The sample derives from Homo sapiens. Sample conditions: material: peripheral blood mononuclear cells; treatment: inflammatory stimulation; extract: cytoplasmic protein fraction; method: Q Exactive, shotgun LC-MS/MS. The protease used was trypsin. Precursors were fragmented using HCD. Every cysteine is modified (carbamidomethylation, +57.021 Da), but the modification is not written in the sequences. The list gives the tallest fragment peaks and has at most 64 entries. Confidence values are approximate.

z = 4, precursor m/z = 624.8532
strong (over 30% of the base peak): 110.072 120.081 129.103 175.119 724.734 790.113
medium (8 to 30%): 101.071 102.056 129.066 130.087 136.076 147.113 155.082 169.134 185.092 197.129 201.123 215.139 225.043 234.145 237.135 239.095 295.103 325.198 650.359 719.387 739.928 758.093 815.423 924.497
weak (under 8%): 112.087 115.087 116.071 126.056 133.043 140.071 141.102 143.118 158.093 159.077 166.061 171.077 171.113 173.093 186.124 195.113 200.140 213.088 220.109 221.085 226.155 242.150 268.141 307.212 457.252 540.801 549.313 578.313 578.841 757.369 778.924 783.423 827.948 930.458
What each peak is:
- 175.119: y1
- 650.359: y6
- 549.313: y10(2+)
- 778.924: y14(2+)
- 924.497: y17(2+)
- 724.734: y20(3+)
- 790.113: y22(3+)
- 226.155: b2
- 158.093: y1-NH3
- 540.801: y10-NH3(2+)
- 307.212: b3-H2O
- 739.928: b14-H2O(2+)
- 325.198: internal-PAR
- 112.087: imm R-NH3
- 120.081: imm F
Interpretation: KPVPARPPPPTNFPPPRPPPPSR - 90%
Theoretical neutral mass: 2495.3914 Da | Share of listed intensity explained: 27% | Taxon: Homo sapiens | Observed mass: 2495.384 Da | Order taken from the database: P4-R6, P10-F13, P14-R17, P18-S22